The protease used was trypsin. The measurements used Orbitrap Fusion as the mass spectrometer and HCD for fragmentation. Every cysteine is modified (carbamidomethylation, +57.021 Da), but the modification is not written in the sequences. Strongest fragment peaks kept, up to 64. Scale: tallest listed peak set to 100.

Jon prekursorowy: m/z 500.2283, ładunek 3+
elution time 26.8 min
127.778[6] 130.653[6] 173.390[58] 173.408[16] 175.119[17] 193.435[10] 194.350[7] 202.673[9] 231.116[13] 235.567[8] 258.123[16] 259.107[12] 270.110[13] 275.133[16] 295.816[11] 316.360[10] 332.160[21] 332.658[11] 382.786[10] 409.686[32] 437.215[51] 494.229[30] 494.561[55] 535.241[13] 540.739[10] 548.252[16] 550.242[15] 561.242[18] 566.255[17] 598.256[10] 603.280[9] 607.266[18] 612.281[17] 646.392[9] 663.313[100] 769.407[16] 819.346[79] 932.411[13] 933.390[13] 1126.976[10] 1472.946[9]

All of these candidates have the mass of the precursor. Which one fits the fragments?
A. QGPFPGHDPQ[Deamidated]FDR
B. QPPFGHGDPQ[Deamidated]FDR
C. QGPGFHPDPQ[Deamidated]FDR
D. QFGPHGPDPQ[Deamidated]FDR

D, QFGPHGPDPQ[Deamidated]FDR.

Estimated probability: 99%
Assigned peaks: y1 (175.119) | y3 (437.215) | y4 (566.255) | y5 (663.313) | y5^2+ (332.160) | y8 (932.411) | y9^2+ (535.241) | y11^2+ (612.281) | y4-18 (548.252) | y11-18^2+ (603.280) | b2-18 (258.123) | b2-17 (259.107) | b5-17 (550.242) | b5-18^2+ (275.133) | b6-17 (607.266) | b8-17 (819.346) | b8-18^2+ (409.686) | precursor-18^3+ (494.229) | precursor-17^3+ (494.561) | int. GPD (270.110)